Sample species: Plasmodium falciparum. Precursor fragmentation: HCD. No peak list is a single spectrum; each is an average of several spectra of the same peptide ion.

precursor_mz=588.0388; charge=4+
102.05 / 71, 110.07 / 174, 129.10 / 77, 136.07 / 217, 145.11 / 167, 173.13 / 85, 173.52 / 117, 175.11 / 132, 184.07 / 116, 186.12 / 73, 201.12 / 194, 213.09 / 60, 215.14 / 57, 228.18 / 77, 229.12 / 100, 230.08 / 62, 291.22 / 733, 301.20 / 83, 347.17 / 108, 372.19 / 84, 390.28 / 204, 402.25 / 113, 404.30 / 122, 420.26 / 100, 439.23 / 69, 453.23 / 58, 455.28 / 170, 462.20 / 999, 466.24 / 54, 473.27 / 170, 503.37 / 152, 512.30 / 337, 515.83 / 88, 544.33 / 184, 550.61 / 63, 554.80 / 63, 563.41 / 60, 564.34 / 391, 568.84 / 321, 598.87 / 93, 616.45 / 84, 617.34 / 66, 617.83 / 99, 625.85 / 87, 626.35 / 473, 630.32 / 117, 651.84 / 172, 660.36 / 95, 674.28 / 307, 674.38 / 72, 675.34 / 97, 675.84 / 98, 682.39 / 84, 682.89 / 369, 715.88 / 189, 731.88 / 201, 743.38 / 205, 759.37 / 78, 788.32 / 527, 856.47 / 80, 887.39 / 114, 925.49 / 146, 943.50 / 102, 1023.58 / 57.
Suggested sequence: [iTRAQ4plex]-SDDPDNVLDLNS[Phospho]YNK[iTRAQ4plex]K[iTRAQ4plex] [99%]
Modifications: an iTRAQ 4-plex tag on the N-terminus, phosphorylation on S12, an iTRAQ 4-plex tag on K15 and an iTRAQ 4-plex tag on K16
Monoisotopic mass: 2348.1263 Da
Matched intensity: 56%
Bonds covered: 9 of 15
Stretches of unproven order: S1-D2, P4-D5, L10-N14
Peak labels: y_1 (291.22), y_2 (563.41), y_7++ (617.83), y_8++ (675.34), y_9++ (731.88), b_2 (347.17), b_3 (462.20), b_5 (674.28), b_6 (788.32), b_7 (887.39), y_5-H3PO4++ (455.28), y_6-H3PO4 (1023.58), y_6-H3PO4++ (512.30), y_7-H3PO4++ (568.84), y_8-H3PO4++ (626.35), y_9-H3PO4++ (682.89), int LD-CO (201.12), int DP (213.09), int LD (229.12), int DN (230.08), imm. Y (136.07), cleaved tag (145.11), y_8++ isotope (675.84)